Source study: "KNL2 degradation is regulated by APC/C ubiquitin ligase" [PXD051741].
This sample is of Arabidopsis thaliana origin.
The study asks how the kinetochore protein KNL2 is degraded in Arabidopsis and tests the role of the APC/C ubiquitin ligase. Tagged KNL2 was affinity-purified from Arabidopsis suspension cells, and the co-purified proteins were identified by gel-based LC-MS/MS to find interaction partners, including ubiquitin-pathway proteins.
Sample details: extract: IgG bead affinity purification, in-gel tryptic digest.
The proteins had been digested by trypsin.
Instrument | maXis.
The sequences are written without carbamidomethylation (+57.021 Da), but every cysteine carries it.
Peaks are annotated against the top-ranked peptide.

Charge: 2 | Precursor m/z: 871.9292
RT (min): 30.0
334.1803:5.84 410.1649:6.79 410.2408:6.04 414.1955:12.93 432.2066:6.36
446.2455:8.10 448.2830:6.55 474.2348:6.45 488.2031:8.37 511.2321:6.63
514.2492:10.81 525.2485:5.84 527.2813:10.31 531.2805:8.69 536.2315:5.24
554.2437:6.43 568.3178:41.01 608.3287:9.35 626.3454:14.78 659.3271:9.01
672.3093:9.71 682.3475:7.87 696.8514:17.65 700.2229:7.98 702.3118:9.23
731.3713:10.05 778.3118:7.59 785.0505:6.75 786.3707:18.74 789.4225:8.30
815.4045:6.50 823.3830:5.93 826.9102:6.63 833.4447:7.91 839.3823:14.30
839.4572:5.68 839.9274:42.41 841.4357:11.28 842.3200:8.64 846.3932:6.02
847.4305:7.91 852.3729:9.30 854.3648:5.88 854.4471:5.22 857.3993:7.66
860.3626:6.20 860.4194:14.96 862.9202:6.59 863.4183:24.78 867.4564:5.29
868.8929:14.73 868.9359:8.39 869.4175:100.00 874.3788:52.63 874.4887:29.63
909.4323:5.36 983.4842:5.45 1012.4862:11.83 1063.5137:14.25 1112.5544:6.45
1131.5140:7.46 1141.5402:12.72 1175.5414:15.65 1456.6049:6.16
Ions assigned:
410.2408,b4-CH4SO
446.2455,a4
474.2348,b4
568.3178,y5
731.3713,b6
839.9274,parent-CH4SO^2
860.4194,b7
862.9202,parent-H2O^2
863.4183,parent-NH3^2
1012.4862,y8
1141.5402,y9
1175.5414,b9
Sequence: LM[+15.9949]NVKEEWEPPQAR (prob. 0.70)